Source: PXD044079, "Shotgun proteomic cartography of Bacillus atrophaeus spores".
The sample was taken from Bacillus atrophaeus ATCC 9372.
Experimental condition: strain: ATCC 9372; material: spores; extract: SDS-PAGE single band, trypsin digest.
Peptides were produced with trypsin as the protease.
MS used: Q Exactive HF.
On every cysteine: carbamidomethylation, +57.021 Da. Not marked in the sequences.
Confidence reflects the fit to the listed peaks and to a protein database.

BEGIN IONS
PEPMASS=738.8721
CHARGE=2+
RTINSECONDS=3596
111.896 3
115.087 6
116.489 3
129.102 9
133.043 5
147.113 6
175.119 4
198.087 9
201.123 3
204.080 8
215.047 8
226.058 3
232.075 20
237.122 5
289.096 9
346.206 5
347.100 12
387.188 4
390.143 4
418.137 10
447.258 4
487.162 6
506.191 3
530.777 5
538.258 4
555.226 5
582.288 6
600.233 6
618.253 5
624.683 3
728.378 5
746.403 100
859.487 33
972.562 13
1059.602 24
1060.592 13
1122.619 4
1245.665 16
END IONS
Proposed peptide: ACGESIIPTTTGAAK
ID confidence: 99%
Alternative assignments: n/a
Modifications: only the fixed ones
Calculated mass: 1475.7290 Da
Mass error: +0.4 ppm
Bonds covered: 9 of 14
Protein match: Glyceraldehyde-3-phosphate dehydrogenase (BATR1942_12295, A0ABM5M091)
Location: 200-214
Taxon: Bacillus atrophaeus
Neutral mass: 1475.730 Da
Residues whose order the peaks leave open: A1-C2, P8-T10, G12-A14
Marked peaks: 147.113: y(1), 346.206: y(4), 447.258: y(5), 746.403: y(8), 859.487: y(9), 972.562: y(10), 1059.602: y(11), 1245.665: y(13), 232.075: b(2), 289.096: b(3), 418.137: b(4), 618.253: b(6), 129.102: y(1)-H2O, 201.123: y(2)-NH3, 487.162: b(5)-H2O, 204.080: a(2), 390.143: a(4), 347.100: int(CGE), 387.188: int(GESI), 133.043: imm(C(cam))